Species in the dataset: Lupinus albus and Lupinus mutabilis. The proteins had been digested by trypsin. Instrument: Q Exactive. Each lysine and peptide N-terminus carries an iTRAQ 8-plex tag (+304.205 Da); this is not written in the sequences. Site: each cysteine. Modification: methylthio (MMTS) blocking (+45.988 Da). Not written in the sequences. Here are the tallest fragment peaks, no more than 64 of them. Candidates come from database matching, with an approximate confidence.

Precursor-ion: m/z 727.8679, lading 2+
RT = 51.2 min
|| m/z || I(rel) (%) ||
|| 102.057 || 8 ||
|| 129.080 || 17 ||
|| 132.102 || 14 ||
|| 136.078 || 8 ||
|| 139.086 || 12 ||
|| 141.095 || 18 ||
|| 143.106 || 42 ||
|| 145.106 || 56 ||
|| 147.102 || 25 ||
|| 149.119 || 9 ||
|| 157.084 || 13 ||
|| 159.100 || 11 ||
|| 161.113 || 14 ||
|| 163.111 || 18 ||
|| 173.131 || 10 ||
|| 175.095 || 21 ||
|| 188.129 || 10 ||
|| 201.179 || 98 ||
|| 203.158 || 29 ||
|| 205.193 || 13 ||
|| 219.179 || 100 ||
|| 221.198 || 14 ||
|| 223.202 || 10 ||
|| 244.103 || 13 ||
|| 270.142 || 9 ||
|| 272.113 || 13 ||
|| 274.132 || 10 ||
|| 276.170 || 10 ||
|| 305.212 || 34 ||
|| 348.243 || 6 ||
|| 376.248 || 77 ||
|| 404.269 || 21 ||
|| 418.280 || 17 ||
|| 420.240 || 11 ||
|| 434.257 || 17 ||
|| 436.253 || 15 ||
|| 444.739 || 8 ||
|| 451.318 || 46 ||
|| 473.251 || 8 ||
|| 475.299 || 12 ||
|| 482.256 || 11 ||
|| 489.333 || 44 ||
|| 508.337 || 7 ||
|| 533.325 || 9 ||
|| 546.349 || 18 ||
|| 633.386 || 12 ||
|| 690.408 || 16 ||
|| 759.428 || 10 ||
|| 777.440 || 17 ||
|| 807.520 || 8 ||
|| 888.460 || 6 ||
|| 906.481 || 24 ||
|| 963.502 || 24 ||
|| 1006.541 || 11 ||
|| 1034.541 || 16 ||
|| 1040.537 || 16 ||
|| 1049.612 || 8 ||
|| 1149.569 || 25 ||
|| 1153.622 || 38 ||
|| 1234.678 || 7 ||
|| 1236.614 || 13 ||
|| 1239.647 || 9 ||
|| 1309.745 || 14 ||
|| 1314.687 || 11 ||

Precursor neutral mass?
1453.721 Da, from (m/z − 1.00728) × 2.

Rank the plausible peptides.
AIGSGSEGADSSL, probability 99%

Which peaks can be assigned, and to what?
132.102,y1
305.212,tag ion
376.248,b1
489.333,b2
546.349,b3
633.386,b4
690.408,b5
759.428,b6-H2O
777.440,b6
906.481,b7
963.502,b8
1006.541,a9
1034.541,b9
1149.569,b10

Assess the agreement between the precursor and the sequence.
theoretical_mz=727.8674; error=+0.6 ppm.